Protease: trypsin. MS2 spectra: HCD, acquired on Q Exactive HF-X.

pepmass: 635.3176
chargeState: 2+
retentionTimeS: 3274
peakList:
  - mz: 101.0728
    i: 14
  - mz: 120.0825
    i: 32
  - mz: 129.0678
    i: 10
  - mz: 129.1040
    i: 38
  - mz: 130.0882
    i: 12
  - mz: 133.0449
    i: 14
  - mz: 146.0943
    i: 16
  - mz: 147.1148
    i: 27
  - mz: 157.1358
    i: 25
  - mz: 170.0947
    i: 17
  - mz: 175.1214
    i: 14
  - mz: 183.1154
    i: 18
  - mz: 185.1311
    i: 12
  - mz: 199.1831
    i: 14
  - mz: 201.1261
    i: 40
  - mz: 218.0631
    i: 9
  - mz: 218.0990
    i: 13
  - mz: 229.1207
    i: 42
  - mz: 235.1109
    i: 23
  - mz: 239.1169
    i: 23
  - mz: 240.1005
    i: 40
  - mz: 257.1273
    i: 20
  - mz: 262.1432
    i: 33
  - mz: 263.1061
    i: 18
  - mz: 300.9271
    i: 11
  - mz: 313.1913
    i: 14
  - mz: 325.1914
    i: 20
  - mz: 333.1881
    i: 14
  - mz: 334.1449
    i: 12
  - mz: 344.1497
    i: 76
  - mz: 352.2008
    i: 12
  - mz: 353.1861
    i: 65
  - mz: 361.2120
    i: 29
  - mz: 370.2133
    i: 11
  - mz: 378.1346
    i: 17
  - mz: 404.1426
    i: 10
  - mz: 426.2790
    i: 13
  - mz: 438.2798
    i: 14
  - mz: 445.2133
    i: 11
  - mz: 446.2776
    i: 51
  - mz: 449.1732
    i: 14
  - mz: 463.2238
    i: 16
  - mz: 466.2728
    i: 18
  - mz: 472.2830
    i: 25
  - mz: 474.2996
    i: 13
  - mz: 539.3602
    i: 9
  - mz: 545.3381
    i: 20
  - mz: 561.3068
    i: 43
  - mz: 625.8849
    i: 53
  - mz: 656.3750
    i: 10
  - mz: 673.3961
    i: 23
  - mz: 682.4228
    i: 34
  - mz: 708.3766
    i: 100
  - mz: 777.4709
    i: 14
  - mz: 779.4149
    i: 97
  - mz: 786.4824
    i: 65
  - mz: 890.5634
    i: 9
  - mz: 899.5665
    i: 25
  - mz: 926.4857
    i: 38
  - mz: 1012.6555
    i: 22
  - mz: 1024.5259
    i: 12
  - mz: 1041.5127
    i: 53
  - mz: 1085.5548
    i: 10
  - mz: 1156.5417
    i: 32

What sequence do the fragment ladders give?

The precursor ion at m/z 635.3176 carries charge 2+, so its neutral mass is 1268.621 Da.

y series from the C-terminal end, starting value H2O + H+ (19.018):
y1 175.1214: +156.1036 = R
y? 446.2776: +271.1562 = an unread stretch
y? 561.3068: +115.0292 = D
y? 708.3766: +147.0698 = F
y? 779.4149: +71.0383 = A
y? 926.4857: +147.0708 = F
y? 1041.5127: +115.0270 = D
y? 1156.5417: +115.0290 = D
From the final y ion to the full peptide (MH+): 113.09 = L/I

Here is the b series, read from the N-terminus and starting from a proton (1.007):
b2 229.1207: +228.1134 = a gap that fits D + L/I, or E + V (order open)
b3 344.1497: +115.0290 = D

From these steps alone: LDDFAFD{271.1562}R. Mass does not tell L from I, so L stands for either.

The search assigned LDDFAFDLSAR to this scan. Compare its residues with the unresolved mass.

The gap of 271.1562 is LSA, calculated 271.153.
Calculated mass 1268.604 Da; observed 1268.621 Da.

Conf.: 99%
Peak assignments:
175.12,y1
446.28,y4
561.31,y5
708.38,y6
779.41,y7
926.49,y8
1041.51,y9
1156.54,y10
229.12,b2
344.15,b3
201.13,a2
334.14,internal DFA
378.13,internal DDF
449.17,internal DDFA
463.22,internal FDLS
120.08,immonium F
Looks chimeric with: QQLILQAIVDK/2 at m/z 634.89, with y1 147.11, b2 257.13, y2 262.14, y3 361.21, b3 370.21, y4 474.30, y5 545.34, y6 673.40, y7 786.48, y8 899.57, y9 1012.66